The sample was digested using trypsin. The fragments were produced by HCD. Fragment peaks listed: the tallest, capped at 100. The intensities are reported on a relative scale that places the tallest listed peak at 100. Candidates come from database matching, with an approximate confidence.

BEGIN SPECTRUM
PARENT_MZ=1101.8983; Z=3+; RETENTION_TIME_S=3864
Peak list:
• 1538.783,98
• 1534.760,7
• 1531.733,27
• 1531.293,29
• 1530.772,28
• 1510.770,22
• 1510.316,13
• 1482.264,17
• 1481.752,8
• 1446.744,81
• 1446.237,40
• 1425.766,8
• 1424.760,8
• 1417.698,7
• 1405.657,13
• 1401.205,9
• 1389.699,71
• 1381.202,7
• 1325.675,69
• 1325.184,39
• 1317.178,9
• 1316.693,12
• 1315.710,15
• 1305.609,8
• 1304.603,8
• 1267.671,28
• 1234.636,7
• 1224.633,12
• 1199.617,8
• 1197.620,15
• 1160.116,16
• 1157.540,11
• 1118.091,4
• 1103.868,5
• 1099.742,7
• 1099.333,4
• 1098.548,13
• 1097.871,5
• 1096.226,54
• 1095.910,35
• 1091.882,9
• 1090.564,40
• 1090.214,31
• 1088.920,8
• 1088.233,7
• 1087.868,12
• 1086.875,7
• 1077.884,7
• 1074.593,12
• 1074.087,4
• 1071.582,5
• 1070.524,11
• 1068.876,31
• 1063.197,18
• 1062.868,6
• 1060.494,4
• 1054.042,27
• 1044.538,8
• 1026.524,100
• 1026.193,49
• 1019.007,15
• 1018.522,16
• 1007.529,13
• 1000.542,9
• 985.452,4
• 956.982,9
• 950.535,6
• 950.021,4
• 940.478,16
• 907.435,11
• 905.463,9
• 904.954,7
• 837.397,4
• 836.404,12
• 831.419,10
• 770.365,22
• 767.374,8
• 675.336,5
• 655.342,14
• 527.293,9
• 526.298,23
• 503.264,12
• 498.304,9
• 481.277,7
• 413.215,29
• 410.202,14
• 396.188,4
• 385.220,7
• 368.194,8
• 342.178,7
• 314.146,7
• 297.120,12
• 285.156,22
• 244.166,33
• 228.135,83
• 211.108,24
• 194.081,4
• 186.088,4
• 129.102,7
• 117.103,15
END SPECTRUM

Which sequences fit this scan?
VQGGALEDSQLVAGVAFKKTFSYAGFEMQPK
Confidence: 99%

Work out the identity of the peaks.
1026.524 = y29+++ 13C; 1538.783 = y29++; 228.135 = b2; 1446.744 = y26++ 13C; 1389.699 = y25++; 1325.675 = b14; 1096.226 = precursor-NH3+++; 1026.193 = y29+++; 1446.237 = y26++; 1325.184 = y24++; 1095.910 = precursor-H2O+++; 244.166 = y2; 1068.876 = y30+++; 413.215 = b5; 1267.671 = y23++; 1530.772 = b29++; 1054.042 = y19++; 211.108 = b2-NH3; 526.298 = b6; 770.365 = b8; 285.156 = b3; 1482.264 = y27++ 13C; 1018.522 = y18++; 940.478 = y16++; 1160.116 = y21++; 1197.620 = b12; 655.342 = b7; 1098.548 = b11; 1405.657 = y12; 836.404 = y7; 503.264 = y4; 1157.540 = y10; 907.435 = y8; 831.419 = y14++; 498.304 = a6; 1000.542 = b20++; 1401.205 = b27++; 905.463 = y15++ 13C; 1425.766 = b15 13C; 1481.752 = y27++; 1305.609 = y11 13C; 1424.760 = b15; 1304.603 = y11; 767.374 = y13++; 314.146 = internal QGGA; 385.220 = a5; 342.178 = b4; 1234.636 = b24++; 904.954 = y15++; 1381.202 = y25-NH3++; 129.102 = y1-H2O; 396.188 = b5-NH3; 950.021 = b19++; 985.452 = b10; 1074.087 = b21++; 186.088 = internal QG